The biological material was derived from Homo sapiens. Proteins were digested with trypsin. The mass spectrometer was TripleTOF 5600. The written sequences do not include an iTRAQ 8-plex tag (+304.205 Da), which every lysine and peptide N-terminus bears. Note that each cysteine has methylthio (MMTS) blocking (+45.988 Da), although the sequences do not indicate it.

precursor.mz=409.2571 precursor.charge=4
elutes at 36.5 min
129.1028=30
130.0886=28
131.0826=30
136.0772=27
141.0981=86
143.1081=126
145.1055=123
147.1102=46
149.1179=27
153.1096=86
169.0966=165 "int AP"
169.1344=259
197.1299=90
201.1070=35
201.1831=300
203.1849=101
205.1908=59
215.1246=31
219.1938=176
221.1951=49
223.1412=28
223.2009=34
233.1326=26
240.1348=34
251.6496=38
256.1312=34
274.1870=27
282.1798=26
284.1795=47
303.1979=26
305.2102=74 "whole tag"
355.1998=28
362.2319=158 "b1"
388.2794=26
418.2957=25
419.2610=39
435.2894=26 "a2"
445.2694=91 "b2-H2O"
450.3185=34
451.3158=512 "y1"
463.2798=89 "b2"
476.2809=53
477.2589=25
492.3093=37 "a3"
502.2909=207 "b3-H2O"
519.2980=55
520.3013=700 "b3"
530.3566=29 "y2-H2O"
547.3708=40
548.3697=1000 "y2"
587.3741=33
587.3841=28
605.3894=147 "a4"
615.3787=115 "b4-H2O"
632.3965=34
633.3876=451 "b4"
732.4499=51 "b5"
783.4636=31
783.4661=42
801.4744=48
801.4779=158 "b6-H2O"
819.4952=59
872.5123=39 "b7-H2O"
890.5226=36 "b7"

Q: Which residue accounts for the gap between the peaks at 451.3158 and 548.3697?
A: The peaks are 97.0539 apart, matching proline (P) with residue mass 97.0528.

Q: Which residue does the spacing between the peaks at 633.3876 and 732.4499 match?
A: They sit 99.0623 apart, and that matches valine (V) (residue mass 99.0684).

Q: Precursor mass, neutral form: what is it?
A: Using (m/z − 1.00728) × 4, the mass is 1632.999 Da.

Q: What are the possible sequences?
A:
- GTGIVSAPVPK, confident, 99%

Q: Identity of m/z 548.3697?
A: m/z: 548.3697 | Ion: y2 | Description: the last 2 residues (PK), charge 1+

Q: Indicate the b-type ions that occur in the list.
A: b1, b2, b3, b4, b5 and b7.

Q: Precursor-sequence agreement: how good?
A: The theoretical m/z is 409.2579, which gives an error of -1.9 ppm.

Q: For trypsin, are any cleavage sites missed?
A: No missed sites.